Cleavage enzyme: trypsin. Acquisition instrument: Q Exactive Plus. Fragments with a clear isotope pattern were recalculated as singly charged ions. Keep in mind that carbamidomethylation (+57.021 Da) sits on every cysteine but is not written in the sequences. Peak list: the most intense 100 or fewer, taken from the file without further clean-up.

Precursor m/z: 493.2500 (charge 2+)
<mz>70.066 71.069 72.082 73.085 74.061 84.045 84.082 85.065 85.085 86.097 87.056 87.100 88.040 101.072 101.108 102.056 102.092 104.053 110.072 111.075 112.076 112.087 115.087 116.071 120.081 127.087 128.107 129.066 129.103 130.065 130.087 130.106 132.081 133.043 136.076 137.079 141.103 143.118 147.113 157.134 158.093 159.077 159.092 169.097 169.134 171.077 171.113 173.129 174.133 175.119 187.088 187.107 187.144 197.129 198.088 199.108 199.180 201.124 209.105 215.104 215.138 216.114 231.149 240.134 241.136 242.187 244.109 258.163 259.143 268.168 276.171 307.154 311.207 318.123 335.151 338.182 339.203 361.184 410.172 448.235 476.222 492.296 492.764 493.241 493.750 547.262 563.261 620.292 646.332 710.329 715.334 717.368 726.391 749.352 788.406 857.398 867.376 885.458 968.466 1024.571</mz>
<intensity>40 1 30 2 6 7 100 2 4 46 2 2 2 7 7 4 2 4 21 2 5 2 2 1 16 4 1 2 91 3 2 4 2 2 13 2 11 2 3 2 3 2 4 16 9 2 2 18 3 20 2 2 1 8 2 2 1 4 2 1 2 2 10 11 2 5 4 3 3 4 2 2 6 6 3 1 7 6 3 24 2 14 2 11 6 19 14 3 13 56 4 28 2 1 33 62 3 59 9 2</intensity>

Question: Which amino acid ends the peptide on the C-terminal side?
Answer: Arginine, R.

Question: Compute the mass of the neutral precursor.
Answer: Result 984.485 Da; calc: (m/z − 1.00728) × 2.

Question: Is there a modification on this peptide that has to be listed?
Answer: Negative.

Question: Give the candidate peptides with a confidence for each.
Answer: KFFDICR
Confidence: 0.99

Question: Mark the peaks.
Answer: 175.12 is y1, 335.15 is y2, 448.24 is y3, 563.26 is y4, 710.33 is y5, 857.40 is y6, 276.17 is b2, 158.09 is y1-NH3, 318.12 is y2-NH3, 258.16 is b2-H2O, 259.14 is b2-NH3, 101.11 is a1, 410.17 is int. FFD, 84.08 is K-NH3 immonium, 86.10 is L/I immonium, 88.04 is D immonium, 112.09 is R-NH3 immonium, 120.08 is F immonium, 133.04 is C(cam) immonium, 85.09 is K-NH3 immonium 13C, 87.10 is L/I immonium 13C

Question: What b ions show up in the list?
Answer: b2.